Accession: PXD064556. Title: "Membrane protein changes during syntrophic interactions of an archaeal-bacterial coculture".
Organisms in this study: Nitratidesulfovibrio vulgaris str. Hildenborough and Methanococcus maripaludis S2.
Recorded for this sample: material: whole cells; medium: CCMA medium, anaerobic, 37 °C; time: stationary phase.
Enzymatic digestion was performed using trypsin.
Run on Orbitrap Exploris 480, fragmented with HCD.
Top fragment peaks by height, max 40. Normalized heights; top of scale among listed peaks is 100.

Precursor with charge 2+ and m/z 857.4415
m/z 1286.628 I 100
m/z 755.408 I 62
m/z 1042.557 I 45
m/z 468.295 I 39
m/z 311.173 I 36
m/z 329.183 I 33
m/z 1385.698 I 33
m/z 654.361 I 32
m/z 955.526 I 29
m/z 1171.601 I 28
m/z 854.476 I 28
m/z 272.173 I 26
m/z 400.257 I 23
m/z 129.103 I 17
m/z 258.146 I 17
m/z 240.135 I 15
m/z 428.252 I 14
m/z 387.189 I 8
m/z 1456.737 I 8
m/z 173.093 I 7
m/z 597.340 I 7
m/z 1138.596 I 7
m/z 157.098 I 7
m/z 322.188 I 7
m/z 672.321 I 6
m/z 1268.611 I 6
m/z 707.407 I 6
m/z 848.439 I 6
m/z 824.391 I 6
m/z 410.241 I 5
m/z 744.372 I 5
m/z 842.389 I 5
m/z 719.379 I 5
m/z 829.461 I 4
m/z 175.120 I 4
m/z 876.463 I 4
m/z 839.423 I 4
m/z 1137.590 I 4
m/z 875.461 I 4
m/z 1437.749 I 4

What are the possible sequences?
GVTAVDESTVTGEPVPR (99%)

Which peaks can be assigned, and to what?
1286.628 = y12, 755.408 = y7, 1042.557 = y10, 468.295 = y4, 311.173 = b4-H2O, 329.183 = b4, 1385.698 = y13, 654.361 = y6, 955.526 = y9, 1171.601 = y11, 854.476 = y8, 272.173 = y2, 400.257 = a5, 129.103 = a2, 258.146 = b3, 240.135 = b3-H2O, 428.252 = b5, 387.189 = internal TAVD, 1456.737 = y14, 173.093 = internal TA, 597.340 = y5, 157.098 = b2, 672.321 = b7, 1268.611 = y12-H2O, 848.439 = p-H2O 2+, 410.241 = b5-H2O, 842.389 = b9-H2O, 175.120 = y1